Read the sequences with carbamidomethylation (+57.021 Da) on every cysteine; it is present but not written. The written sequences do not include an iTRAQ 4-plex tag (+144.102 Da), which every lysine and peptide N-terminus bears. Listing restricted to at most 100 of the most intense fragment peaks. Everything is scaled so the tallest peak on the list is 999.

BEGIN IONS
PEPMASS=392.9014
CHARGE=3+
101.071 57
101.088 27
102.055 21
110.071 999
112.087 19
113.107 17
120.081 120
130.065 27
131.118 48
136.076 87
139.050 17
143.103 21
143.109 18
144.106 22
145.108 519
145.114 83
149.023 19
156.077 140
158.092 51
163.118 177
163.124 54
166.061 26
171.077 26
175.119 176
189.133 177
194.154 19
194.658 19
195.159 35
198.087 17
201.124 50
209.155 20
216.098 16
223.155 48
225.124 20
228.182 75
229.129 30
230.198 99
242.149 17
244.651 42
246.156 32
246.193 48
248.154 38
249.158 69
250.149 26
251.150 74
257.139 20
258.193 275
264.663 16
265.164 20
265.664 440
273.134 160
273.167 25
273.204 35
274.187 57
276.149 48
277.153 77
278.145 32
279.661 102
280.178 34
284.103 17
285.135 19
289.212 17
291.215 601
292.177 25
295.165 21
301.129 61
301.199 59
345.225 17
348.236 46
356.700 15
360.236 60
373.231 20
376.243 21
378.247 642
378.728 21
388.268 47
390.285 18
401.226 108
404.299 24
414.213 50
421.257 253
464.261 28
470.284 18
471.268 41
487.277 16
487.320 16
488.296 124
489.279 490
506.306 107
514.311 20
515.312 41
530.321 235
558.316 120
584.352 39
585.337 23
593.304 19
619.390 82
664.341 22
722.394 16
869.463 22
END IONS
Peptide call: IYHLQSK (fairly high)
Monoisotopic mass: 1175.6906 Da; Mass error: -7.0 ppm; Share of listed intensity explained: 63%; Bond coverage: 6 of 6; Neutral mass: 1175.682 Da; Order not shown by the fragments: none
Labelled peaks: 291.215 -> y1; 378.247 -> y2; 506.306 -> y3; 619.390 -> y4; 378.728 -> y5²⁺; 258.193 -> b1; 421.257 -> b2; 558.316 -> b3; 279.661 -> b3²⁺; 273.204 -> y1-H2O; 274.187 -> y1-NH3; 360.236 -> y2-H2O; 488.296 -> y3-H2O; 489.279 -> y3-NH3; 244.651 -> y3-H2O²⁺; 869.463 -> b6-NH3; 230.198 -> a1; 530.321 -> a3; 198.087 -> internal-QS-H2O; 216.098 -> internal-QS; 223.155 -> internal-HL-CO; 242.149 -> internal-LQ; 251.150 -> internal-HL; 273.134 -> internal-YH-CO; 301.129 -> internal-YH; 414.213 -> internal-YHL; 101.071 -> imm Q; 110.071 -> imm H; 136.076 -> imm Y; 145.108 -> whole tag

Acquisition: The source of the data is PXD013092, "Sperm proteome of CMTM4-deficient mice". organism=Mus musculus. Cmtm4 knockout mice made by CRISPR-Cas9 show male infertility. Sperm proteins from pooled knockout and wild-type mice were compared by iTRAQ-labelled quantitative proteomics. Recorded for this sample: material: sperm; itraq mix: Cmtm4 knockout and wild type. The peptides result from digestion with trypsin. Instrument for these spectra: Q Exactive.